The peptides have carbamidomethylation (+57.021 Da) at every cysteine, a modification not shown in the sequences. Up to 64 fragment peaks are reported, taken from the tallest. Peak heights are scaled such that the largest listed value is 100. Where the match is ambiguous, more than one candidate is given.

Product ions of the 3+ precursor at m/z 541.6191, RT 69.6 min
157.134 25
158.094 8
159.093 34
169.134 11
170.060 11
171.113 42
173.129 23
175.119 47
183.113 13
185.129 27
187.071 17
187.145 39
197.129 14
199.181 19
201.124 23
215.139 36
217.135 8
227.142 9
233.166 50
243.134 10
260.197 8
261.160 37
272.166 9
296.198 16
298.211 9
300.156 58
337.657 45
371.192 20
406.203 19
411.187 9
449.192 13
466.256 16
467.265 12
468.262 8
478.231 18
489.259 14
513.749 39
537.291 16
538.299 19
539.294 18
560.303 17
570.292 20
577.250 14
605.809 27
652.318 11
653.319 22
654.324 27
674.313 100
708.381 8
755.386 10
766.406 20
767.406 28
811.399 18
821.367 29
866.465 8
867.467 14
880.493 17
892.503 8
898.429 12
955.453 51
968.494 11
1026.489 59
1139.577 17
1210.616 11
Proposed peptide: IGELALAGSHNAGAWR, probability 99%
Mods: none; Calculated mass: 1621.8325 Da; Precursor mass error: +1.8 ppm; Bonds covered: 11 of 15; Protein: PI-PLC X domain-containing protein 1 (101743953, A0A8R2DQ90); Residues: 188-203; Species: Bombyx mori; Precursor neutral mass: 1621.835 Da; Order not fixed by the main ion series: H10-A12, G13-W15
Labelled peaks:
y1-NH3: 158.094
Imm-W: 159.093
b2: 171.113
y1: 175.119
internal LAL: 298.211
b3: 300.156
internal GELA: 371.192
y7^2: 406.203
b10-H2O^2: 466.256
y9^2: 478.231
y4: 489.259
y10^2: 513.749
y11^2: 570.292
y12^2: 605.809
y15^2: 755.386
y7: 811.399
y8: 898.429
y9: 955.453
y10: 1026.489
y11: 1139.577
y12: 1210.616

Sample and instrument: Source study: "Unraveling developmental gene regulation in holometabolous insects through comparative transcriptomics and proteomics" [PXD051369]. Sample from Bombyx mori. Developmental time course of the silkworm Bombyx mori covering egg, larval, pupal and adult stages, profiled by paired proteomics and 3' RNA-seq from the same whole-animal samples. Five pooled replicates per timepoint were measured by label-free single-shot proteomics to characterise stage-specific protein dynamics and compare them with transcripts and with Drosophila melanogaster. Conditions of this sample: material: whole animal; time: pupa, day 3 post-pupation; stage: pupa. Proteolytic enzyme: trypsin. Instrument used: Orbitrap Exploris 480. Fragmentation used: HCD.